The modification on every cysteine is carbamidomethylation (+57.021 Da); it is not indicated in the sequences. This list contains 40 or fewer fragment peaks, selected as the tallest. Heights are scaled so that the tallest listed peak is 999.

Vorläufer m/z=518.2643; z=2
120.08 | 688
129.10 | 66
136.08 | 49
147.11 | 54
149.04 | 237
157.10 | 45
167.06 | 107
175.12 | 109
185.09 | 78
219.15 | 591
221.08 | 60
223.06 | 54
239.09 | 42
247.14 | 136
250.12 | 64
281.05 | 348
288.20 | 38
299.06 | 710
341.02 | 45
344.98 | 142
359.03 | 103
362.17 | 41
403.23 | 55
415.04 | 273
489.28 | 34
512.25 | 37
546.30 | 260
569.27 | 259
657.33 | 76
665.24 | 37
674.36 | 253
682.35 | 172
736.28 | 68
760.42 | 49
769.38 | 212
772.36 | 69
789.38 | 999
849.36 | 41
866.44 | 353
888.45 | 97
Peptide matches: {"FVDQGSNLR": "99%"}
Formula: C44H70N14O15; Theoretical neutral mass: 1034.5145 Da; Explained intensity: 47%; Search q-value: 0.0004; Observed mass: 1034.514 Da
Assignments:
789.38  y7
120.08  Imm-F
219.15  a2
546.30  y5
674.36  y6
247.14  b2
175.12  y1
888.45  y8
657.33  y6-NH3
772.36  y7-NH3
362.17  b3
288.20  y2
489.28  y4

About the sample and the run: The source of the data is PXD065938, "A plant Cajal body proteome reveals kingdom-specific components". The sample under study is from Nicotiana benthamiana. Experimental condition: material: leaf nuclear fractions and isolated Cajal bodies; extract: fluorescence-activated sorted nuclei and particles, crosslink reversed; method: label-free, Orbitrap Exploris 480, top20 HCD; pooled peak list. The proteins were cleaved with trypsin. Fragment m/z values are singly charged equivalents where a charge could be assigned, and as recorded otherwise.